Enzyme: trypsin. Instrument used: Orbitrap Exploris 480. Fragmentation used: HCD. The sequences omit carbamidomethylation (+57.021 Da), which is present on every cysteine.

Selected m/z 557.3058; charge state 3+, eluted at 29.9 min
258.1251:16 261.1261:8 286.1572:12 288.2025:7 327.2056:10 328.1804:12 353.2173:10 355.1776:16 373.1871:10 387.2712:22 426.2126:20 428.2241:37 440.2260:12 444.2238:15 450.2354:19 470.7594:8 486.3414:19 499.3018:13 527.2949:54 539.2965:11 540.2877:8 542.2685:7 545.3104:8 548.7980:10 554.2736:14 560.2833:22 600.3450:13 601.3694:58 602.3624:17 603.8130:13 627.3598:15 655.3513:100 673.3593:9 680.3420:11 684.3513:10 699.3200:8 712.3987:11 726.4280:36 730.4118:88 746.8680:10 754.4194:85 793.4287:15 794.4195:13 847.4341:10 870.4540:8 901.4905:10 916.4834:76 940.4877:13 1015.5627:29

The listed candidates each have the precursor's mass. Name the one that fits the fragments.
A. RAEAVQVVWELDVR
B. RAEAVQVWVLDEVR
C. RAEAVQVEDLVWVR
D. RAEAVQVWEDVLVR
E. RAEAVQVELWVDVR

Choose D, RAEAVQVWEDVLVR.

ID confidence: 99%
Matched peaks: 286.16 is internal-VW, 327.21 is internal-VQV, 328.18 is b6++, 387.27 is y3, 428.22 is b4, 450.24 is y7-NH3++, 470.76 is b8++, 486.34 is y4, 499.30 is a5, 527.29 is b5, 601.37 is y5, 627.36 is a6, 655.35 is b6, 712.40 is y6-H2O, 726.43 is a7, 730.41 is y6, 754.42 is b7, 916.48 is y7, 940.49 is b8, 1015.56 is y8